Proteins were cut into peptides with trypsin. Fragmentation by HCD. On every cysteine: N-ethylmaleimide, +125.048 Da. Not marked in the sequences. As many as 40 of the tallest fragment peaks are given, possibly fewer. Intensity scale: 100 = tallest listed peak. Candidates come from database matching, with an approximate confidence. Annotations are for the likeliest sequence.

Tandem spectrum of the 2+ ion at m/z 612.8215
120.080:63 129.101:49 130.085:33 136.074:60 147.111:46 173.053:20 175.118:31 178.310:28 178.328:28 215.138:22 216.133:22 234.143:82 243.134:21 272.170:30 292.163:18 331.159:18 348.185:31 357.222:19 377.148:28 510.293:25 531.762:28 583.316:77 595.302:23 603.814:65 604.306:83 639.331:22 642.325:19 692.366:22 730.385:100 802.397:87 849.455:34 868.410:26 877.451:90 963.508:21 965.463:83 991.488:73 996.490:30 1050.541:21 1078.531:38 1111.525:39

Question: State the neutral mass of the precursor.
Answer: Applying (m/z − 1.00728) × 2 yields 1223.628 Da.

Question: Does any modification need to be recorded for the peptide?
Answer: No.

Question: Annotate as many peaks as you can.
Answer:
y1+ 147.111
y2+ 234.143
y3+ 348.185
y5+ 642.325
y7+ 868.410
b3+ 357.222
b5+ 583.316
b5++ 292.163
b6+ 730.385
b7+ 877.451
b8+ 991.488
b9+ 1078.531
y1-H2O+ 129.101
y1-NH3+ 130.085
y2-H2O+ 216.133
y3-NH3+ 331.159
y8-H2O+ 963.508
y9-H2O+ 1050.541
a7+ 849.455
precursor-H2O++ 603.814
precursor-NH3++ 604.306
F immonium 120.080

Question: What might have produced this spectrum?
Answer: RSLPEFFNSK (0.99)

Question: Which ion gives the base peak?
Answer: That's b6+ at m/z 730.385, in other words the first 6 residues (RSLPEF), charge 1+.

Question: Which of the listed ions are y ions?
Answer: y1, y2, y3, y5 and y7.

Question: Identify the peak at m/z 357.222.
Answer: The signal at m/z 357.222 is annotated b3+: the first 3 residues (RSL), charge 1+.

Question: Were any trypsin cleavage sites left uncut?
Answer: 1, located after R1.